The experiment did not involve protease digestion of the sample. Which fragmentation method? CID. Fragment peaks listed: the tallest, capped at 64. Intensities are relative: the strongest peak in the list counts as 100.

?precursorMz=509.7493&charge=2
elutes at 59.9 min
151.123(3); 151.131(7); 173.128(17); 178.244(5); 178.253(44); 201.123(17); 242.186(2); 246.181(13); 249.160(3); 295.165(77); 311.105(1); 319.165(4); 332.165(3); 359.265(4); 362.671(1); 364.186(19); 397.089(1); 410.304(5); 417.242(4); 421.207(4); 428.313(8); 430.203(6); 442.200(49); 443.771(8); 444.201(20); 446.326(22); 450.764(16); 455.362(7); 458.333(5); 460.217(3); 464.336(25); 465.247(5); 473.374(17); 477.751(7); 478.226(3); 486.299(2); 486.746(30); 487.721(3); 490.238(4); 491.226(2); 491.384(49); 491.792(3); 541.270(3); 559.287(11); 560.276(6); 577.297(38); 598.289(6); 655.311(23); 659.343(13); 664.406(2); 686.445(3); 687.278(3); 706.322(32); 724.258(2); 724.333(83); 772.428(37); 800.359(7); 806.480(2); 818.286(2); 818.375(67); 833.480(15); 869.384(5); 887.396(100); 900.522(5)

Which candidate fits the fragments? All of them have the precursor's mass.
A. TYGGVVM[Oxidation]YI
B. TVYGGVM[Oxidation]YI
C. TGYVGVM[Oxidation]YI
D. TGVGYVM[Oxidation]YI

B, peptide TVYGGVM[Oxidation]YI.

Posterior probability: 0.99
Fragment assignments: 173.128 = a2, 201.123 = b2, 295.165 = y2, 311.105 = internal M[Oxidation]Y, 364.186 = b3, 421.207 = b4, 442.200 = y3, 460.217 = b5-H2O, 477.751 = precursor-CH4SO²⁺, 478.226 = b5, 541.270 = y4, 559.287 = b6-H2O, 577.297 = b6, 598.289 = y5, 655.311 = y6, 706.322 = b7-H2O, 724.333 = b7, 818.375 = y7, 869.384 = b8-H2O, 887.396 = b8
Likely co-fragmented peptide: AIM[Oxidation]DIVIKV (2+, m/z 509.30): 246.181 = y2, 332.165 = b3, 359.265 = y3, 458.333 = y4, 560.276 = b5, 659.343 = b6, 686.445 = y6, 772.428 = b7, 833.480 = y7, 900.522 = b8